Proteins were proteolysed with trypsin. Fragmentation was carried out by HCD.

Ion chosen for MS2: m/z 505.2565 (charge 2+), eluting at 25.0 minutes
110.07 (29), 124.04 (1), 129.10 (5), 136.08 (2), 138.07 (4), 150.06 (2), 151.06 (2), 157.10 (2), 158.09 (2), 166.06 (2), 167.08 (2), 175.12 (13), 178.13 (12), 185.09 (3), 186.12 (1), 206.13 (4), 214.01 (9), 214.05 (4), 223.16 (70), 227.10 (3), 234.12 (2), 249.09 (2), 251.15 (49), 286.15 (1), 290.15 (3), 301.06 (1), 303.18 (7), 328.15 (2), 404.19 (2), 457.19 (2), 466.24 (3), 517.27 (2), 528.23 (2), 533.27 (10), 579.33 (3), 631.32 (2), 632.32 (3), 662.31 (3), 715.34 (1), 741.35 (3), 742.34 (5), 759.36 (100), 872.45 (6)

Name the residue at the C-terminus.
Arginine (R)

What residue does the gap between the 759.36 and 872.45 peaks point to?
The gap equals 113.09 and corresponds to leucine or isoleucine (L/I), which has a residue mass of 113.08.

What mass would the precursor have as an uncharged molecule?
1008.498 Da, the result of (m/z minus 1.00728) times 2.

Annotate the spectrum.
110.07 [H immonium]; 158.09 [y1-NH3+]; 175.12 [y1+]; 223.16 [a2+]; 227.10 [int PE]; 251.15 [b2+]; 286.15 [y3-NH3+]; 303.18 [y3+]; 328.15 [int PET]; 457.19 [int PETE]; 528.23 [int PETEA]; 533.27 [y5+]; 662.31 [y6+]; 741.35 [y7-H2O+]; 742.34 [y7-NH3+]; 759.36 [y7+]; 872.45 [y8+]

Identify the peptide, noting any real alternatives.
  HLPETEAGR: confident

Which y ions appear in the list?
y1, y3, y5, y6, y7 and y8.